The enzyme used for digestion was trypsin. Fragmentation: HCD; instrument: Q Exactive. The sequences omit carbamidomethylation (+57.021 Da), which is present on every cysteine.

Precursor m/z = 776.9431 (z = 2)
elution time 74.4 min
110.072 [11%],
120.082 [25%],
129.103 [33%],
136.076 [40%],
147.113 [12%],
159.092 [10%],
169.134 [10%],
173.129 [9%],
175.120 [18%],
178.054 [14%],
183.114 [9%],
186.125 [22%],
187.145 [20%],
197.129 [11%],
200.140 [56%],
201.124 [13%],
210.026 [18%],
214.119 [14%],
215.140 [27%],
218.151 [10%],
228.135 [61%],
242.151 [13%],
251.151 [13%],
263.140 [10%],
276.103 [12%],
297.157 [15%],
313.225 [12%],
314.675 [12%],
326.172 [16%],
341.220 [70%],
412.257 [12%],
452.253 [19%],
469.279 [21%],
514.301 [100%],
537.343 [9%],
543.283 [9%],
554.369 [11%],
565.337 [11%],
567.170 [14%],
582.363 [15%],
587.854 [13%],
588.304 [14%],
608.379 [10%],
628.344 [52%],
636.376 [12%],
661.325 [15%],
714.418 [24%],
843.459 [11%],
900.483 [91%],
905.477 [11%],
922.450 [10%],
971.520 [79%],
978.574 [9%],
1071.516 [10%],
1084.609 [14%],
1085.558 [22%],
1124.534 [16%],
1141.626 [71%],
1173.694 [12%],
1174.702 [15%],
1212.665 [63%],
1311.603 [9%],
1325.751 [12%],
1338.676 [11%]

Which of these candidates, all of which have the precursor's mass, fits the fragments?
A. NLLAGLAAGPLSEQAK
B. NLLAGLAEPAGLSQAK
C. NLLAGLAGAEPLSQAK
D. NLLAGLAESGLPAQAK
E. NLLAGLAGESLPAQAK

NLLAGLAGESLPAQAK, option E. Count of matched b and y ions: 13 for A, 13 for B, 14 for C, 14 for D and 16 for E.

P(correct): 99%
Annotation: 129.103 = y(1)-H2O; 147.113 = y(1); 200.140 = a(2); 201.124 = y(2)-NH3; 218.151 = y(2); 228.135 = b(2); 242.151 = internal LAG; 297.157 = internal PAQ; 313.225 = a(3); 341.220 = b(3); 412.257 = b(4); 452.253 = b(5)-NH3; 469.279 = b(5); 514.301 = y(5); 554.369 = a(6); 565.337 = b(6)-NH3; 582.363 = b(6); 636.376 = b(7)-NH3; 714.418 = y(7); 843.459 = y(8); 900.483 = y(9); 971.520 = y(10); 1084.609 = y(11); 1141.626 = y(12); 1212.665 = y(13); 1325.751 = y(14)